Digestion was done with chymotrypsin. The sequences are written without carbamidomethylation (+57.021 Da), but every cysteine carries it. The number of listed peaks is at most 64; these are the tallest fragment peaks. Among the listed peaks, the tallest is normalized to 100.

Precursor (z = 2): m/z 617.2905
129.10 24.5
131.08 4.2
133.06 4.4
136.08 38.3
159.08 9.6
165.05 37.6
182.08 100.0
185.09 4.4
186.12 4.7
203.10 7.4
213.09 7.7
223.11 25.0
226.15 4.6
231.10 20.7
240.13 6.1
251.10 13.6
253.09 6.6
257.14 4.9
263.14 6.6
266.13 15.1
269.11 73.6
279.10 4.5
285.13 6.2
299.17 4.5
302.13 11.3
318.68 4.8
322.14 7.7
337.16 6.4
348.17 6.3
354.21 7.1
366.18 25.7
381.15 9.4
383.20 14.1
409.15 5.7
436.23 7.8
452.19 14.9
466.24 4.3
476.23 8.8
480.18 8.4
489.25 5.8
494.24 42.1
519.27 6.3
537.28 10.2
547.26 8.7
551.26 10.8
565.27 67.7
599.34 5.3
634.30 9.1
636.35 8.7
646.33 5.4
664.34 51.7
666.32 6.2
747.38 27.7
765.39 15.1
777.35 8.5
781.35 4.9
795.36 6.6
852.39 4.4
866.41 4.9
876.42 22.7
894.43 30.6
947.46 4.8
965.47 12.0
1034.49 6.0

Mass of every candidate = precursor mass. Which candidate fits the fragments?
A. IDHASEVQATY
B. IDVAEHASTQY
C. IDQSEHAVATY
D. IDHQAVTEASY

Best fit: D
b and y ions with a match: 3 for A, 1 for B, 3 for C and 10 for D.

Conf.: very high
Annotated peaks: 131.08 int AS-CO; 136.08 imm(Y); 159.08 int AS; 182.08 y1; 203.10 int TE-CO; 213.09 int TE-H2O; 231.10 int TE; 251.10 y2-H2O; 253.09 int DH; 266.13 int HQ; 269.11 y2; 299.17 int QAV; 302.13 int TEA; 322.14 y3-H2O; 337.16 int HQA; 348.17 b3-H2O; 366.18 b3; 381.15 int DHQ; 383.20 b7²⁺; 436.23 int HQAV; 452.19 int DHQA; 466.24 a4; 476.23 b4-H2O; 494.24 b4; 537.28 a5; 547.26 b5-H2O; 565.27 b5; 636.35 a6; 646.33 b6-H2O; 664.34 b6; 747.38 b7-H2O; 765.39 b7; 876.42 b8-H2O; 894.43 b8; 947.46 b9-H2O; 965.47 b9; 1034.49 b10-H2O